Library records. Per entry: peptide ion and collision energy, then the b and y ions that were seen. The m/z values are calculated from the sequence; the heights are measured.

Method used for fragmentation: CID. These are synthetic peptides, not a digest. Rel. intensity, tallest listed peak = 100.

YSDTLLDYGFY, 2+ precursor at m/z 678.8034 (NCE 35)
664.261|100 <y5>
693.345|66 <b6>
808.372|26 <b7>
777.345|24 <y6>
580.261|23 <b5>
549.234|22 <y4>
1175.526|20 <b10>
971.436|13 <b8>
386.171|9 <y3>
329.150|4 <y2>
1028.457|4 <b9>
366.130|3 <b3>
890.429|2 <y7>
467.177|1 <b4>

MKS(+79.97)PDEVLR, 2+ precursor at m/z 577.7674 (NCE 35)
728.394|100 <y6>
260.143|35 <b2>
895.392|33 <y7>
516.314|24 <y4>
512.247|23 <y8²⁺>
387.271|15 <y3>
427.141|10 <b3>
639.221|9 <b5>
364.701|8 <y6²⁺>
288.203|7 <y2>
175.119|6 <y1>
262.601|5 <b4²⁺>
980.416|5 <b8>
631.341|4 <y5>
1023.487|4 <y8>
768.263|3 <b6>
867.332|3 <b7>
384.635|2 <b6²⁺>
448.200|2 <y7²⁺>
490.712|2 <b8²⁺>
524.194|2 <b4>
258.661|1 <y4²⁺>
316.174|1 <y5²⁺>

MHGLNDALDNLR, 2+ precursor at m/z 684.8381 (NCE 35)
1100.569|100 <y10>
269.107|41 <b2>
619.318|36 <y11²⁺>
930.464|28 <y8>
701.394|23 <y6>
402.246|18 <y3>
326.128|13 <b3>
816.421|13 <y7>
517.273|10 <y4>
630.357|10 <y5>
967.430|10 <b9>
1043.548|10 <y9>
439.212|8 <b4>
553.255|8 <b5>
852.403|8 <b8>
739.319|5 <b7>
1194.557|3 <b11>

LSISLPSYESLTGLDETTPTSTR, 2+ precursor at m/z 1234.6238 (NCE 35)
1954.924|100 <y18>
977.966|68 <y18²⁺>
1177.570|57 <y11>
1278.617|49 <y12>
1007.464|46 <y9>
561.299|45 <y5>
1478.733|30 <y14>
1607.776|22 <y15>
892.437|21 <y8>
1034.508|20 <y19²⁺>
662.347|19 <y6>
763.394|15 <y7>
1391.701|12 <y13>
1120.548|11 <y10>
1134.566|10 <y21²⁺>
1576.810|10 <b15>
1907.948|10 <b18>
1770.839|8 <y16>
1078.024|6 <y20²⁺>
1705.853|5 <b16>
1806.901|5 <b17>
1291.678|4 <b12>
1857.871|4 <y17>
514.324|3 <b5>
990.514|3 <b9>
1461.784|3 <b14>
861.472|2 <b8>
1190.630|2 <b11>
363.199|1 <y3>
929.439|1 <y17²⁺>
1348.699|1 <b13>

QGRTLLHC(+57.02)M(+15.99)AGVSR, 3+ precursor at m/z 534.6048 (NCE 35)
523.747|100 <y9²⁺>
669.404|86 <b6>
403.735|76 <b7²⁺>
489.278|71 <y5>
670.832|71 <b12²⁺>
796.344|67 <y7>
467.205|62 <y8²⁺>
483.751|62 <b8²⁺>
418.241|43 <y4>
806.463|43 <b7>
398.676|38 <y7²⁺>
636.313|38 <y6>
557.268|19 <b9²⁺>
262.151|14 <y2>
556.320|14 <b5>
714.348|14 <b13²⁺>
737.374|14 <y13²⁺>
175.119|10 <y1>
245.143|10 <y5²⁺>
580.289|10 <y10²⁺>
592.787|10 <b10²⁺>
621.298|10 <b11²⁺>
630.813|10 <y11²⁺>
708.864|10 <y12²⁺>
335.206|5 <b6²⁺>
361.219|5 <y3>
443.236|5 <b4>
933.403|5 <y8>

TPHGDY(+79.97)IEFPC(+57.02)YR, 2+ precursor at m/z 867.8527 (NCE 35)
768.802|100 <y11²⁺>
595.266|13 <y4>
1140.440|5 <b9>
742.334|4 <y5>
1399.539|4 <y10>
817.329|2 <y12²⁺>
993.371|2 <b8>
1227.490|2 <y8>
751.245|1 <b6>
984.461|1 <y7>
1342.517|1 <y9>

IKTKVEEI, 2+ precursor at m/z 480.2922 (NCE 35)
471.329|100 <b4>
718.398|79 <y6>
423.750|33 <y7²⁺>
414.745|28 <b7²⁺>
242.186|18 <b2>
828.483|12 <b7>
699.440|10 <b6>
846.493|7 <y7>
570.397|4 <b5>
617.350|4 <y5>
261.145|2 <y2>
343.234|2 <b3>
390.187|2 <y3>

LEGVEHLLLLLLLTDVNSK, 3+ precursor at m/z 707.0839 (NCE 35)
663.331|100 <y6>
672.419|80 <b12²⁺>
615.876|77 <b11²⁺>
562.283|51 <y5>
776.415|32 <y7>
243.134|30 <b2>
779.484|29 <b14²⁺>
559.334|28 <b10²⁺>
665.325|28 <b6>
728.961|28 <b13²⁺>
886.532|21 <b16²⁺>
447.256|20 <y4>
889.499|20 <y8>
939.059|19 <y17²⁺>
1117.662|17 <b10>
836.998|16 <b15²⁺>
671.421|15 <y12²⁺>
943.554|14 <b17²⁺>
1230.746|14 <b11>
348.188|13 <y3>
558.337|11 <y10²⁺>
614.879|11 <y11²⁺>
891.493|9 <b8>
445.253|8 <y8²⁺>
528.266|8 <b5>
446.250|7 <b8²⁺>
501.795|7 <y9²⁺>
502.792|7 <b9²⁺>
1004.578|7 <b9>
987.070|6 <b18²⁺>
332.169|5 <y6²⁺>
333.166|5 <b6²⁺>
399.224|5 <b4>
1002.583|5 <y9>
300.155|4 <b3>
234.145|3 <y2>
389.708|3 <b7²⁺>
778.409|3 <b7>
861.014|3 <y15²⁺>
910.548|3 <y16²⁺>
727.963|2 <y13²⁺>
1003.580|2 <y18²⁺>
1343.830|2 <b12>
281.645|1 <y5²⁺>

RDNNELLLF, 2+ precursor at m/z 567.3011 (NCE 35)
484.762|100 <b8²⁺>
855.432|57 <b7>
428.220|36 <b7²⁺>
968.516|18 <b8>
279.170|17 <y2>
742.348|10 <b6>
166.086|3 <y1>
392.254|3 <y3>
629.264|3 <b5>
505.338|2 <y4>
371.678|1 <b6²⁺>